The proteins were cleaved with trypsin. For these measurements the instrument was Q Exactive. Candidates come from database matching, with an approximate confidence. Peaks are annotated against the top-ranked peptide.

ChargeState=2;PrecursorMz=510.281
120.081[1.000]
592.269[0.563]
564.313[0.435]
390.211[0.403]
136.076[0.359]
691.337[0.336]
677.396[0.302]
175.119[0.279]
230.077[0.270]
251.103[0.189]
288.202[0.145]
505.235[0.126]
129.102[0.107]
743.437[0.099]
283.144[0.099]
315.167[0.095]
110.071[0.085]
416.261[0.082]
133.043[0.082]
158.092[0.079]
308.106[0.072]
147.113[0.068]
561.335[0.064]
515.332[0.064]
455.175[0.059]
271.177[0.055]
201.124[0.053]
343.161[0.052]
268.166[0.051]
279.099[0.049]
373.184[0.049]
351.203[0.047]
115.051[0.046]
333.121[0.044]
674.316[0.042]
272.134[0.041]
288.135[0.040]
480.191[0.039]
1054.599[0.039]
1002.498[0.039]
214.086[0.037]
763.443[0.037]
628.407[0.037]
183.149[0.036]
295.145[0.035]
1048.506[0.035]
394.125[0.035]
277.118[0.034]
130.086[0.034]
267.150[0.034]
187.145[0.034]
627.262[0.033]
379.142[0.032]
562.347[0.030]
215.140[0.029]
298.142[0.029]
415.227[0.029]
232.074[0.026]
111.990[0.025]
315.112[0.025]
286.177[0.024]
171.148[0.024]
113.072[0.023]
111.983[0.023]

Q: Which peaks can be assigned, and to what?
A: 175.119 is y1 | 288.202 is y2 | 564.313 is y4 | 677.396 is y5 | 115.051 is b2 | 230.077 is b3 | 343.161 is b4 | 158.092 is y1-NH3 | 271.177 is y2-NH3 | 315.167 is a4 | 120.081 is immonium F

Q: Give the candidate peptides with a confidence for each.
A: GGDLIFEIR 99%

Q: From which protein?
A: GTPase Obg (obgE, S6A7Z1, Treponema pedis), residues 75 to 83.

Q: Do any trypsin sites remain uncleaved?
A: No.

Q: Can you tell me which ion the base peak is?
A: m/z 120.081 is identified as immonium F, representing the immonium ion of phenylalanine.

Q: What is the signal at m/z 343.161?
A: m/z 343.161 = b4; the first 4 residues (GGDL), charge 1+.